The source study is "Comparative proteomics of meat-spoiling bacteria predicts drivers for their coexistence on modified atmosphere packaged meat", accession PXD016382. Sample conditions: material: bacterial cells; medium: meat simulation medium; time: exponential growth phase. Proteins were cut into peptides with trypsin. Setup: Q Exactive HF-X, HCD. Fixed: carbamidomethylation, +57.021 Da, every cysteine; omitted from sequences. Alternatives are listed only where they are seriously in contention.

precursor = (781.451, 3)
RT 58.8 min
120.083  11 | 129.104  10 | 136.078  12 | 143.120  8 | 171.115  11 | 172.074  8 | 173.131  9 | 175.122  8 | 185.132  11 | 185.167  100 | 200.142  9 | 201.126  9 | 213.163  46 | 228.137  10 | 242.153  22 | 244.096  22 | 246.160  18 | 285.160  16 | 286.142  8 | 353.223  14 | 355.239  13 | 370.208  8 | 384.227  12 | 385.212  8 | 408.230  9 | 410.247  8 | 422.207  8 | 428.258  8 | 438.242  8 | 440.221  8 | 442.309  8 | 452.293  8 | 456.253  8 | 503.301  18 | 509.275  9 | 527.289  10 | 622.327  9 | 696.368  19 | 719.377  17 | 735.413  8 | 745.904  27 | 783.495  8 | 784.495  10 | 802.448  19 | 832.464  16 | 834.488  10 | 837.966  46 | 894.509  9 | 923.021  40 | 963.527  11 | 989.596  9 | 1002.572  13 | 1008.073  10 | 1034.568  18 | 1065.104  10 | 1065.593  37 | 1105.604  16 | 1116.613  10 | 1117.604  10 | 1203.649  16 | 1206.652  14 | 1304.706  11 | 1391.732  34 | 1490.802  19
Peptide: VLN[Deamidated]GLGIAIVSTSNGLLTDKEAR (confidence 85%); alternatively VLNGLGIAIVSTSNGLLTDKEAR via the M+1 peak (confidence 10%)
A deamidated peptide is hard to tell from a heavier isotope of the unmodified one.
Mods: deamidation on N3
Bonds covered: 18 of 22
Protein: Small ribosomal subunit protein uS8 (rpsH, A0A1D2LJB2)
Position in protein: 97-119
Order not fixed by the main ion series: V1-L2, G15-L16, T18-D19, K20-E21
Peaks accounted for (best match):
m/z 185.167: a2
m/z 213.163: b2
m/z 837.966: y16^2
m/z 923.021: y18^2
m/z 1065.593: y21^2
m/z 1391.732: y13
m/z 745.904: y14^2
m/z 242.153: GIA internal
m/z 696.368: y13^2
m/z 1490.802: y14
m/z 802.448: y15^2
m/z 246.160: y2
m/z 503.301: y4
m/z 719.377: y6
m/z 1203.649: y11
m/z 285.160: NGL internal
m/z 832.464: y7
m/z 1002.572: y9
m/z 355.239: LGIA internal
m/z 185.132: IA internal
m/z 1304.706: y12
m/z 171.115: GL internal
m/z 228.137: GLG internal
m/z 1116.613: y10
m/z 1008.073: y20^2
m/z 894.509: y17^2
m/z 172.074: NG internal
m/z 286.142: LN[Deamidated]G internal
m/z 385.212: b4
m/z 143.120: GL-CO internal
m/z 175.122: y1